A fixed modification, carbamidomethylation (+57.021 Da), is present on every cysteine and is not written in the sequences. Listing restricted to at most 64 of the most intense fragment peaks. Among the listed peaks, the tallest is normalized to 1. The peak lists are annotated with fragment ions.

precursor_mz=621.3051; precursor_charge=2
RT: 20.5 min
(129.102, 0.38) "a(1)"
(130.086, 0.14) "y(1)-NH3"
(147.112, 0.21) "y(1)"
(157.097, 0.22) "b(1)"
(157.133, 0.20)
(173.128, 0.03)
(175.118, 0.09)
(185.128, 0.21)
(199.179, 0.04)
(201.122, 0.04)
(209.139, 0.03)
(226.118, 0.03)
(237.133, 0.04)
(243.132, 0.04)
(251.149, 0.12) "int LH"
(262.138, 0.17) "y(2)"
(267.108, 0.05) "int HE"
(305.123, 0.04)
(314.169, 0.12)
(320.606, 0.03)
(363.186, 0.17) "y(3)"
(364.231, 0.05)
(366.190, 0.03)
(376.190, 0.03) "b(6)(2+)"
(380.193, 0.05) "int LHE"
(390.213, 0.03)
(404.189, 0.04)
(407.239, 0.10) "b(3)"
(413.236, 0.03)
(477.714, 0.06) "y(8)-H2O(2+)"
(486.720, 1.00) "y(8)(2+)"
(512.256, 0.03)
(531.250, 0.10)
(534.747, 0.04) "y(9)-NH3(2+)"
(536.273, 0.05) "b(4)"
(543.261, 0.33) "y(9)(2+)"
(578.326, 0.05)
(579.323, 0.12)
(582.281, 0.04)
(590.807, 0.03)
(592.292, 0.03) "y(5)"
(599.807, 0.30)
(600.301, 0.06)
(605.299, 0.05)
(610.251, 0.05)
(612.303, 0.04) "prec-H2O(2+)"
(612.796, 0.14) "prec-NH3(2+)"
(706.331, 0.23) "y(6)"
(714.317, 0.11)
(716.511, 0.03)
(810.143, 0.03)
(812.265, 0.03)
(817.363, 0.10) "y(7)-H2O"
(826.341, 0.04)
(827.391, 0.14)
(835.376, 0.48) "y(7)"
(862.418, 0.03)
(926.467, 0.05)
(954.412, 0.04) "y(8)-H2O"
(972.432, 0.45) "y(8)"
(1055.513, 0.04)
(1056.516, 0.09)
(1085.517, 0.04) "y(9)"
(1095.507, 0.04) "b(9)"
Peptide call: [+43.0058]-ILHENTQTDK, probability 99%
Modified residues: carbamylation on the N-terminus
Monoisotopic mass: 1240.6048 Da
Error: -7.3 ppm
Share of listed intensity explained: 65%
Cleavages seen: 9 of 9
Protein match: Monofunctional C1-tetrahydrofolate synthase, mitochondrial (MTHFD1L, Q6UB35)
Location: 507-516
Organism: Homo sapiens
Measured neutral mass: 1240.596 Da
Order not fixed by the main ion series: none

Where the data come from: Species: Homo sapiens. The enzyme used for digestion was trypsin. Tandem mass spectra were obtained by HCD.